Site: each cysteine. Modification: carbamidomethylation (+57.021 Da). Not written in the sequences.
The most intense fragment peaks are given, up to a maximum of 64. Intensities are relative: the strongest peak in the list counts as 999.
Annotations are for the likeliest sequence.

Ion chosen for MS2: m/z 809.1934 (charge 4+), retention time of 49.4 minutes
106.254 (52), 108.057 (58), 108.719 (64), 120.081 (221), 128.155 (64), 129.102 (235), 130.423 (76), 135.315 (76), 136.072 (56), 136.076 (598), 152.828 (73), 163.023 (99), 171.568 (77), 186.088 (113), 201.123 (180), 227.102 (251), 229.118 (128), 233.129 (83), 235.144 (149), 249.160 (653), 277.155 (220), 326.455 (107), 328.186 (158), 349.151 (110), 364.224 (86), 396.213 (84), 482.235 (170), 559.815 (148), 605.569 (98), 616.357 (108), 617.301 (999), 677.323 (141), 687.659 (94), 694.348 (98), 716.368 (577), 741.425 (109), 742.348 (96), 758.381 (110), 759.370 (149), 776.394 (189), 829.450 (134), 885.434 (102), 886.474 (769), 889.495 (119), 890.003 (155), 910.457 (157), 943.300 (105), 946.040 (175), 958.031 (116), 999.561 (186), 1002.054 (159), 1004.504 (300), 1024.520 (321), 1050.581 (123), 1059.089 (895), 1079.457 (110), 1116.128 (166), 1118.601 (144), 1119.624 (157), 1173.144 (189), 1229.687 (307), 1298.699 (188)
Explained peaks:
y7 617.30
y8 +V 716.37
y9 +L 829.45
y10 +G 886.47
y11 +I 999.56
y14 +GEL 1298.70
y19²⁺ 946.04
y21²⁺ +PE 1059.09
y23²⁺ +DI 1173.14
y24²⁺ +I 1229.69
b2 +IY 277.16
b6 677.32
b7 +V 776.39
b9 +ID 1004.50
y1-H2O 129.10
y20-NH3²⁺ 1002.05
y21-NH3²⁺ 1050.58
b7-H2O 758.38
b7-NH3 759.37
a2 249.16
GQ internal 186.09
TV internal 201.12
PE internal 227.10
ID internal 229.12
VID internal 328.19
YGQ internal 349.15
Y immonium 136.08
Interpretation: IYGQNTVIDIPELTLHKGELIGLVGNNGAGK (prob. 0.90)
Modifications: none
Molecular formula: C144H237N39O45
Calculated monoisotopic mass: 3232.7456 Da
Mass error: -0.3 ppm
Explained intensity: 67%
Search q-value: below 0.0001
Order not fixed by the main ion series: I1-Y2, G3-T6, P11-E12, L13-K17, G18-L20, G25-K31

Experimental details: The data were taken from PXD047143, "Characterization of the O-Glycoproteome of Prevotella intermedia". Source organism: Prevotella intermedia ATCC 25611 = DSM 20706. Sample details: strain: ATCC 25611. Proteins were cut into peptides with trypsin. Instrument used: Orbitrap Fusion Lumos.